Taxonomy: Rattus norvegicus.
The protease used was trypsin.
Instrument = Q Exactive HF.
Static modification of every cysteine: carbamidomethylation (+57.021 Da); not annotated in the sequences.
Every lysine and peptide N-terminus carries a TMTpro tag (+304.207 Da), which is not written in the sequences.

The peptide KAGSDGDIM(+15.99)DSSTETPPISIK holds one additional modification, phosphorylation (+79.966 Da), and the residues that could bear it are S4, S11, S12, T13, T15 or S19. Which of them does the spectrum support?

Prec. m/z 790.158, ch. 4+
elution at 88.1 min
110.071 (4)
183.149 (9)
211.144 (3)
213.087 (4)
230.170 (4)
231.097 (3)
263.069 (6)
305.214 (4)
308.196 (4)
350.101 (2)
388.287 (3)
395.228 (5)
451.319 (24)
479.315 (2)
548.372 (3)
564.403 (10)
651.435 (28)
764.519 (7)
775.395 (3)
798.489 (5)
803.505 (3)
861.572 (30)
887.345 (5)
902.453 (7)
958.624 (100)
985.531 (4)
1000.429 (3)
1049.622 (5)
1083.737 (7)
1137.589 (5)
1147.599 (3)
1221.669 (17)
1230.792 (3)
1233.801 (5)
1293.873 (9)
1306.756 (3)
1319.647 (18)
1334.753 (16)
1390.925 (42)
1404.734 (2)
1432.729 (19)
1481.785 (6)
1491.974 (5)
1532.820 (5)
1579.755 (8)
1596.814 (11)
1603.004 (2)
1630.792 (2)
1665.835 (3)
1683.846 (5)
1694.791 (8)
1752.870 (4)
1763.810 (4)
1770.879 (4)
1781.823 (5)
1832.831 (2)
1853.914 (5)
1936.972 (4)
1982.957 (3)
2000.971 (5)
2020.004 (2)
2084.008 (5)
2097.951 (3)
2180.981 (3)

Putting the modification on S4 matches b7 at 1319.647, b8 at 1432.729 and b10 at 1694.791; putting it on S11 does not. The observation of b7 at 1319.647, b8 at 1432.729 and b10 at 1694.791 is consistent with S4 and inconsistent with S12. S4, not T13, is consistent with b7 at 1319.647, b8 at 1432.729 and b10 at 1694.791. So it is S4: KAGS(+79.97)DGDIM(+15.99)DSSTETPPISIK.

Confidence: almost certain, 99%
Fragment ions: 958.624 y6 | 861.572 y5 | 651.435 y3 | 451.319 y1 | 1432.729 b8 | 1319.647 b7 | 1221.669 b7-H3PO4 | 1334.753 b8-H3PO4 | 1596.814 b10-H3PO4 | 564.403 y2 | 183.149 int. PI-CO | 1694.791 b10 | 1579.755 b9 | 764.519 y4 | 1481.785 b9-H3PO4 | 263.069 int. M(+15.99)D | 1683.846 b11-H3PO4 | 1049.622 b5-H3PO4 | 1781.823 b11 | 395.228 int. PPIS | 2000.971 b14-H3PO4 | 1936.972 y15-NH3 | 1763.810 b11-H2O | 308.196 int. PPI | 305.214 tag ion | 213.087 int. TE-H2O | 1770.879 b12-H3PO4 | 1147.599 b5 | 231.097 int. TE | 211.144 int. PI | 350.101 int. M(+15.99)DS | 1630.792 b10-CH4SO | 1404.734 a8